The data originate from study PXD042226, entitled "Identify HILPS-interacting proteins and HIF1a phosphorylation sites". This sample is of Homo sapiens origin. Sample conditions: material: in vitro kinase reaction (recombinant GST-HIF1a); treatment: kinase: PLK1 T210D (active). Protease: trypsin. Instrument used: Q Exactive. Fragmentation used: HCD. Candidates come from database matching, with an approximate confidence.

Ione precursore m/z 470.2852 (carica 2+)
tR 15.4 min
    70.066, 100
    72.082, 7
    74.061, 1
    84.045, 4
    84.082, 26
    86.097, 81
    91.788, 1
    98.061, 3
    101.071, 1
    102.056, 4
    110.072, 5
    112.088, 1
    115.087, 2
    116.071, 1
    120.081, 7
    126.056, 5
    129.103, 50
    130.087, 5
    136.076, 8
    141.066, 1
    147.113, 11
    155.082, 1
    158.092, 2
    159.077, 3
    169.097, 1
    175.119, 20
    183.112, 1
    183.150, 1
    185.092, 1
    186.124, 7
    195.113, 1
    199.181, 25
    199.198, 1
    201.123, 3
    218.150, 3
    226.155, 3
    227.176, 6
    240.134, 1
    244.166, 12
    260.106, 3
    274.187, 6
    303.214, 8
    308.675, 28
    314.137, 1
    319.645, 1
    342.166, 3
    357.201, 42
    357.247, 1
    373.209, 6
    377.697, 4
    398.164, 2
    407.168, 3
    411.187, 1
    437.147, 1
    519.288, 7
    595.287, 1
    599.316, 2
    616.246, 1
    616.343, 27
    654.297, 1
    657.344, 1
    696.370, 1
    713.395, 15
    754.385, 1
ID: LLPPSEKR, 95%
Modifications: none; Molecular formula: C42H74N12O12; Precursor mass error: +1.0 ppm; Backbone bonds with an ion: 5 of 7; Source protein: Heterogeneous nuclear ribonucleoprotein U-like protein 2 (HNRNPUL2, Q1KMD3); Position in protein: 632-639; Precursor neutral mass: 938.556 Da; Residues the ladder does not order: S5-E6
Peak assignments:
175.119 → y1
303.214 → y2
519.288 → y4
616.343 → y5
308.675 → y5^2
713.395 → y6
357.201 → y6^2
227.176 → b2
158.092 → y1-17
599.316 → y5-17
696.370 → y6-17
199.181 → a2
185.092 → PS internal
195.113 → PP internal
314.137 → PSE internal
411.187 → PPSE internal
70.066 → imm(P)
84.045 → imm(E-18)
84.082 → imm(K-17)
86.097 → imm(L/I)
102.056 → imm(E)
112.088 → imm(R-17)